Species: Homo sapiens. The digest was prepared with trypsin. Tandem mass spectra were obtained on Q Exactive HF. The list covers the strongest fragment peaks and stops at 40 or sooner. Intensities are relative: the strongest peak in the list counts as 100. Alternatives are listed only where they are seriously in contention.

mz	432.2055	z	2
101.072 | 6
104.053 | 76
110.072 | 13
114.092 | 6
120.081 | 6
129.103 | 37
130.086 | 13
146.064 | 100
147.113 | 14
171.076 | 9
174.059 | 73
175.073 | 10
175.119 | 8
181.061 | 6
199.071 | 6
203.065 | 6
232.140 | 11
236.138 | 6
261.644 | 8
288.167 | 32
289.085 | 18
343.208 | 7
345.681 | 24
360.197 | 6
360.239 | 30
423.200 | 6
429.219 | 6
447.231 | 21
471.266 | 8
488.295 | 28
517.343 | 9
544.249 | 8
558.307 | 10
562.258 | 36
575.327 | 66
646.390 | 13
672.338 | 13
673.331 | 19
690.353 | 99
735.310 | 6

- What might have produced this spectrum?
  [Acetyl]-MDSQGRK [0.99]

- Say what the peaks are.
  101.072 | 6 Q immonium
104.053 | 76 M immonium
110.072 | 13 ?
114.092 | 6 ?
120.081 | 6 ?
129.103 | 37 y1-H2O
130.086 | 13 y1-NH3
146.064 | 100 a1
147.113 | 14 y1
171.076 | 9 ?
174.059 | 73 b1
175.073 | 10 int DS-CO
175.119 | 8 ?
181.061 | 6 ?
199.071 | 6 ?
203.065 | 6 int DS
232.140 | 11 ?
236.138 | 6 y4-NH3^2
261.644 | 8 ?
288.167 | 32 y5^2
289.085 | 18 b2
343.208 | 7 y3-NH3
345.681 | 24 y6^2
360.197 | 6 ?
360.239 | 30 y3
423.200 | 6 parent-H2O^2
429.219 | 6 int SQGR
447.231 | 21 ?
471.266 | 8 y4-NH3
488.295 | 28 y4
517.343 | 9 ?
544.249 | 8 ?
558.307 | 10 ?
562.258 | 36 ?
575.327 | 66 y5
646.390 | 13 ?
672.338 | 13 y6-H2O
673.331 | 19 y6-NH3
690.353 | 99 y6
735.310 | 6 ?

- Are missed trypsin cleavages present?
  Missed cleavages: 1; C-terminal to R6.

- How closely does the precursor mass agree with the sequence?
  The mass error is -0.3 ppm, as the calculated m/z is 432.2056.